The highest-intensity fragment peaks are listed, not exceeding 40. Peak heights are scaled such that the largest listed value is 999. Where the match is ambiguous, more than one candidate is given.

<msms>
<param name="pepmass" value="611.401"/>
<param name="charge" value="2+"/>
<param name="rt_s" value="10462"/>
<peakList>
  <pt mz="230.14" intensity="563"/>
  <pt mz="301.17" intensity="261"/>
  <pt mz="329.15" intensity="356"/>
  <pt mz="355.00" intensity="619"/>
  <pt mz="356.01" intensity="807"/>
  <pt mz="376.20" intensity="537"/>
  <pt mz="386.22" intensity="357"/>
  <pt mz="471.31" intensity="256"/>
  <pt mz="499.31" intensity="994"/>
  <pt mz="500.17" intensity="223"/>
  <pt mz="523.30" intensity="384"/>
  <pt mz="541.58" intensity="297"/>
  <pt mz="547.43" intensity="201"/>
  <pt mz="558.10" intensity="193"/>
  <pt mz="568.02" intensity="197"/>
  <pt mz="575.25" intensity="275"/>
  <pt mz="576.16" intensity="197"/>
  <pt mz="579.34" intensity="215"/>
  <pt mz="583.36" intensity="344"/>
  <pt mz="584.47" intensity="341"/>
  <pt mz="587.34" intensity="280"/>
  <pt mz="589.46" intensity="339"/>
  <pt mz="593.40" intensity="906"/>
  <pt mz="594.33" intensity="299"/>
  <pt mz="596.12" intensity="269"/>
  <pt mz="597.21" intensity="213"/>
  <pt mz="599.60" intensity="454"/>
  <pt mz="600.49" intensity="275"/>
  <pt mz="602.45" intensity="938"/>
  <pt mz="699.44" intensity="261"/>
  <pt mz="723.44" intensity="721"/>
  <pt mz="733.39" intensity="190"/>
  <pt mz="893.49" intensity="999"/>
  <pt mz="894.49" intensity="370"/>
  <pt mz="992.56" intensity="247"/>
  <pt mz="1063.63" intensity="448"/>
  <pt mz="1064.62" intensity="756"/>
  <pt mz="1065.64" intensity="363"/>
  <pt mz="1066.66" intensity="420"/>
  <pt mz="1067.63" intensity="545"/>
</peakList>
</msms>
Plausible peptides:
- (+229.16)-VGLLSFK(+229.16) [fairly confident]
Modifications: a TMT 6/10/11-plex tag on the N-terminus and a TMT 6/10/11-plex tag on K7
Molecular formula: C53[13C]8H102N10[15N]2O13
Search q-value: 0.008
From protein: WD repeat-containing protein 44 (Wdr44, Q6NVE8)
Organism: Mus musculus
Identified fragments: a1 (301.17), b1 (329.15), y1 (376.20), b2 (386.22), a3 (471.31), b3 (499.31), b3 M+1 (500.17), y2 (523.30), precursor-H2O 2+ (602.45), b5 (699.44), y4 (723.44), y6 (893.49), y6 M+1 (894.49)

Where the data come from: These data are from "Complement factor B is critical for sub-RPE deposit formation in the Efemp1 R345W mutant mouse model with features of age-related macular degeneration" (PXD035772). Organism(s): Mus musculus. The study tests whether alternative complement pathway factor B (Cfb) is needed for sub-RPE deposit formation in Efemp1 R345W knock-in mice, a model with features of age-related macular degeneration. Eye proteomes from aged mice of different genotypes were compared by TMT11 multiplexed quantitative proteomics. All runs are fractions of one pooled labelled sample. The protease here was trypsin. Instrument: Orbitrap Fusion Lumos (fragmentation by CID). Low-resolution MS/MS; allow 0.5 m/z on fragment masses.